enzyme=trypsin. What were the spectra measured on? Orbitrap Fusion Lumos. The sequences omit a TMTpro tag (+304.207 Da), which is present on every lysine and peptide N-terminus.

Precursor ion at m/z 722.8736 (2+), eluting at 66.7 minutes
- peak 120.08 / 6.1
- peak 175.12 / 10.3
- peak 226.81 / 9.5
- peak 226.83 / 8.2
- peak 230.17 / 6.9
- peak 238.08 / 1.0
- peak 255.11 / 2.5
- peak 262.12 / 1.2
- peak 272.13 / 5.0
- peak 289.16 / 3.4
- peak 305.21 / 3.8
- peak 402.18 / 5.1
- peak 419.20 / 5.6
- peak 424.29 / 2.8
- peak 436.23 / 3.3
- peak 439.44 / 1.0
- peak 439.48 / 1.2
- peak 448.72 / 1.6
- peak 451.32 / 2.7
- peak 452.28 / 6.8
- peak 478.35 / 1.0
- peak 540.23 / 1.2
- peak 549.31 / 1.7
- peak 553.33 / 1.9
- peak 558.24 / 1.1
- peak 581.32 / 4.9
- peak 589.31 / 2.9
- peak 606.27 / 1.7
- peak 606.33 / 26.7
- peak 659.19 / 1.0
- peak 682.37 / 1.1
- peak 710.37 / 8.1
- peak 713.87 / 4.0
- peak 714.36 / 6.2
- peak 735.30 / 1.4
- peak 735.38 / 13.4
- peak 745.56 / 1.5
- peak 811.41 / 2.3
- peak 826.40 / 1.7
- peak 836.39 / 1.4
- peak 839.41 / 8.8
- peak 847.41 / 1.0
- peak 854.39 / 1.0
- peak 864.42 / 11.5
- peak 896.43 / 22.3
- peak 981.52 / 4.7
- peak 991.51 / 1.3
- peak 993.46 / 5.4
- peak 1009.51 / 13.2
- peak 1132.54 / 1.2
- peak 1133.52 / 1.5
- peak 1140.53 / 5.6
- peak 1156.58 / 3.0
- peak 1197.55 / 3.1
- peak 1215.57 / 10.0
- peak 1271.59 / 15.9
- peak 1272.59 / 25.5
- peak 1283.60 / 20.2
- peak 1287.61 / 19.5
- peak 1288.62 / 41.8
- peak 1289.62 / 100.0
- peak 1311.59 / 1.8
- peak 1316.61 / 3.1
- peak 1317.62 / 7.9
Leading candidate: FEEEGIFNR
Estimated probability: 99%
Competing matches: none in contention
Modified residues: only the fixed ones
Elemental formula: C59[13C]7H98N14[15N]2O20
Bond coverage: 8 of 8
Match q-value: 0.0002
Ion assignments: 120.08 (imm. F), 175.12 (y1), 272.13 (y2-NH3), 289.16 (y2), 305.21 (intact tag), 419.20 (y3-NH3), 424.29 (a1), 436.23 (y3), 452.28 (b1), 549.31 (y4), 553.33 (a2), 581.32 (b2), 589.31 (y5-NH3), 606.33 (y5), 682.37 (a3), 710.37 (b3), 713.87 (precursor-H2O^2+), 714.36 (precursor-NH3^2+), 735.38 (y6), 811.41 (a4), 839.41 (b4), 864.42 (y7), 896.43 (b5), 981.52 (a6), 991.51 (b6-H2O), 993.46 (y8), 1009.51 (b6), 1156.58 (b7)